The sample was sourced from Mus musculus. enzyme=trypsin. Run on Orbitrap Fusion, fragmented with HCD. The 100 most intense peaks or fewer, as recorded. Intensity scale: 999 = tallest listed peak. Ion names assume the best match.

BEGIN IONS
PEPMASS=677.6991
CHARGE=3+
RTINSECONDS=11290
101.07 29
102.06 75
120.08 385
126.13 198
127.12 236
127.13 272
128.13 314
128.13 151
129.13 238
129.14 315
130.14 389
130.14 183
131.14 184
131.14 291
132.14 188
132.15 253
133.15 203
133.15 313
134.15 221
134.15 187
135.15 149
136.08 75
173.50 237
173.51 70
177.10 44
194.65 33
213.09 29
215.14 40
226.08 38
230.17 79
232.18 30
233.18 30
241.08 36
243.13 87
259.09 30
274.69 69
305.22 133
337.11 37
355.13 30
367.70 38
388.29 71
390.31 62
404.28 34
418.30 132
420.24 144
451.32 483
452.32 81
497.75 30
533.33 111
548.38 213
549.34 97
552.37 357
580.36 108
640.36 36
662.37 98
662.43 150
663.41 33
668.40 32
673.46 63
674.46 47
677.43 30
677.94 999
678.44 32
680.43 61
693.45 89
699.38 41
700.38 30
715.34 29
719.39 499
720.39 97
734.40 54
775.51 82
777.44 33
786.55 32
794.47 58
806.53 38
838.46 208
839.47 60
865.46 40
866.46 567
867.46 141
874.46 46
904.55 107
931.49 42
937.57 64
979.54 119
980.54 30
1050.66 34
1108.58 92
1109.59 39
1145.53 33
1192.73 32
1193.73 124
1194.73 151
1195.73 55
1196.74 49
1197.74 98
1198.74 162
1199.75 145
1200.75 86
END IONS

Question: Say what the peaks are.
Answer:
mz,ion
451.32,y1
552.37,y2
680.43,y3
794.47,y4
420.24,b1
533.33,b2
662.37,b3
719.39,b4
866.46,b5
979.54,b6
1108.58,b7
663.41,y3-NH3
777.44,y4-NH3
838.46,a5
215.14,int. IE-CO
241.08,int. EE-H2O
243.13,int. IE
259.09,int. EE
101.07,imm. Q
102.06,imm. E
120.08,imm. F
305.22,cleaved tag
126.13,reporter ion
127.12,reporter ion
127.13,reporter ion
128.13,reporter ion
128.13,reporter ion
129.13,reporter ion
129.14,reporter ion
130.14,reporter ion
130.14,reporter ion
131.14,reporter ion
131.14,reporter ion
132.14,reporter ion
132.15,reporter ion
133.15,reporter ion
133.15,reporter ion
134.15,reporter ion
134.15,reporter ion
135.15,reporter ion
452.32,y1 13C
720.39,b4 13C
839.47,a5 13C
867.46,b5 13C
980.54,b6 13C
1109.59,b7 13C

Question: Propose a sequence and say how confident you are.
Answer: [+304.2071]-DIEGFLEENQTK[+304.2071]
Confidence in the match: 99%

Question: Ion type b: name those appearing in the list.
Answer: b1, b2, b3, b4, b5, b6 and b7.